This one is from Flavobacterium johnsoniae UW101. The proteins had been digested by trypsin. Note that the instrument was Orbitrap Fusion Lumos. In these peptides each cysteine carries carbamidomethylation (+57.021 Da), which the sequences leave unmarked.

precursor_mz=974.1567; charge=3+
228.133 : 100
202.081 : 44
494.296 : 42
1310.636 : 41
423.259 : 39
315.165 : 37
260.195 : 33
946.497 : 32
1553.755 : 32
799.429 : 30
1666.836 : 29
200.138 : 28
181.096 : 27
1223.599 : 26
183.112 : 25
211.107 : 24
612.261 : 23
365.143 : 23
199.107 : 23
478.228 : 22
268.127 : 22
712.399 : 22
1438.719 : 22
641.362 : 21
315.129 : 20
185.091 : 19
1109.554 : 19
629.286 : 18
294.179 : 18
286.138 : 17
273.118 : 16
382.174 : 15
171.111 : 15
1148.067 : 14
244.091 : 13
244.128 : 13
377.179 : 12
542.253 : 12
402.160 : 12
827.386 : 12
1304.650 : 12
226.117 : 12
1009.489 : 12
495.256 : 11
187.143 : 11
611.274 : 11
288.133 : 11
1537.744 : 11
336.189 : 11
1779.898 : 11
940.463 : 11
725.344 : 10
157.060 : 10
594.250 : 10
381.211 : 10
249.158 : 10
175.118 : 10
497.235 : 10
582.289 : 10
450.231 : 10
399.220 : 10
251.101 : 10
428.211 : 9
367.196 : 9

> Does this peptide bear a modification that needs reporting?
No modification to report.

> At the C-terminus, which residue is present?
K = lysine.

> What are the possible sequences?
INSPTLSNAENIIDKSNYFSAFAYLK
ID confidence: confident, 99%
Alternatives: -

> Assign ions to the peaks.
{"260.195": "y(2) +LK", "423.259": "y(3) +Y", "494.296": "y(4) +A", "641.362": "y(5) +F", "712.399": "y(6) +A", "799.429": "y(7) +S", "946.497": "y(8) +F", "1109.554": "y(9) +Y", "1223.599": "y(10) +N", "1310.636": "y(11) +S", "1438.719": "y(12) +K", "1553.755": "y(13) +D", "1666.836": "y(14) +I", "1148.067": "y(20)(2+)", "228.133": "b(2) +IN", "315.165": "b(3) +S", "211.107": "b(2)-NH3", "495.256": "b(5)-H2O", "1009.489": "b(10)-H2O", "200.138": "a(2)", "171.111": "internal-PT-CO", "181.096": "internal-PT-H2O", "185.091": "internal-SP", "199.107": "internal-PT", "202.081": "internal-NS", "244.091": "internal-EN", "244.128": "internal-DK", "268.127": "internal-SPT-H2O", "273.118": "internal-SNA", "286.138": "internal-SPT", "315.129": "internal-NAE", "365.143": "internal-SNY", "377.179": "internal-SAFA", "382.174": "internal-FAY", "399.220": "internal-SPTL", "402.160": "internal-SNAE", "428.211": "internal-AENI"}

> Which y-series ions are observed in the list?
y2, y3, y4, y5, y6, y7, y8, y9, y10, y11, y12, y13, y14 and y20.

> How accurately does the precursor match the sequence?
With a calculated m/z of 974.1624, the error comes to -5.9 ppm.

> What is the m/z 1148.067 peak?
Peak at m/z 1148.067, assigned y(20)(2+): the last 20 residues (SNAENIIDKSNYFSAFAYLK), charge 2+.